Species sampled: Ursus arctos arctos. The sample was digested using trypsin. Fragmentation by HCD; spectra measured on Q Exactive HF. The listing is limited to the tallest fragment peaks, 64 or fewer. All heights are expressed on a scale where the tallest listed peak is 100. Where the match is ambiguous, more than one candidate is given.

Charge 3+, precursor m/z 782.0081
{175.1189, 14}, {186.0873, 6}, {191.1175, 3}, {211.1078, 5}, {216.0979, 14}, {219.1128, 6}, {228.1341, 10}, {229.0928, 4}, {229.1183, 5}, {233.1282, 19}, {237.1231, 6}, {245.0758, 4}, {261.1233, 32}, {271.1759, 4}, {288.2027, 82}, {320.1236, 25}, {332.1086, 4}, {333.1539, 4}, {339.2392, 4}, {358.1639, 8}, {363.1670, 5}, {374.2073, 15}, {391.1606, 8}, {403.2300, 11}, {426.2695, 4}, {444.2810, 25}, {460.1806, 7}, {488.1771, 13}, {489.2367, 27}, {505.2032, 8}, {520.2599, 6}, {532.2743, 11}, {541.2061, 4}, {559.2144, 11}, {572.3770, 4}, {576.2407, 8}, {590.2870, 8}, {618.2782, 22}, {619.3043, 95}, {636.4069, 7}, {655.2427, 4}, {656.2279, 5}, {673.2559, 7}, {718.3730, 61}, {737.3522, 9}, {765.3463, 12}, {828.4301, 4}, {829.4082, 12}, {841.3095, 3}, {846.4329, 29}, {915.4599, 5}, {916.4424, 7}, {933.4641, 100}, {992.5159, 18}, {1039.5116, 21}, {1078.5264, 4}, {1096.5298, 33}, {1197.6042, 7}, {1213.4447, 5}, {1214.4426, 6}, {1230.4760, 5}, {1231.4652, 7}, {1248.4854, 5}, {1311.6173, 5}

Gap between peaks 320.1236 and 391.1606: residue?
A gap of 71.0370 fits alanine (A), residue mass 71.0371.

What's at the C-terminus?
It is arginine (R).

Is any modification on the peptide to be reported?
None.

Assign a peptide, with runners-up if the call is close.
GDFANANNNDNTYSQVSEDLR 0.99

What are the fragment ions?
933.4641 = y8, 619.3043 = y5, 288.2027 = y2, 718.3730 = y6, 1096.5298 = y9, 846.4329 = y7, 320.1236 = b3, 216.0979 = internal NT, 175.1189 = y1, 488.1771 = b5-NH3, 829.4082 = y7-NH3, 403.2300 = y3, 532.2743 = y4, 559.2144 = b6-NH3, 228.1341 = internal QV, 505.2032 = b5, 391.1606 = b4, 590.2870 = y10-H2O^2, 576.2407 = b6, 916.4424 = y8-NH3, 673.2559 = b7-NH3, 1231.4652 = b12-NH3, 186.0873 = internal AN, 219.1128 = internal FA, 229.1183 = internal DL, 1230.4760 = b12-H2O, 363.1670 = a4, 915.4599 = y8-H2O, 1311.6173 = y11, 1248.4854 = b12, 333.1539 = internal FAN, 229.0928 = internal NN, 332.1086 = internal SED, 245.0758 = internal ED, 271.1759 = y2-NH3, 191.1175 = internal FA-CO

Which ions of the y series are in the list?
y1, y2, y3, y4, y5, y6, y7, y8, y9 and y11.

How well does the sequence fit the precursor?
Using the theoretical m/z of 782.0073, one obtains an error of +1.1 ppm.

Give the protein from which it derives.
Fibrinogen alpha chain (A0A452RFM8, Ursus americanus), residues 115 to 135 (not unique: other genes encoding it, 2).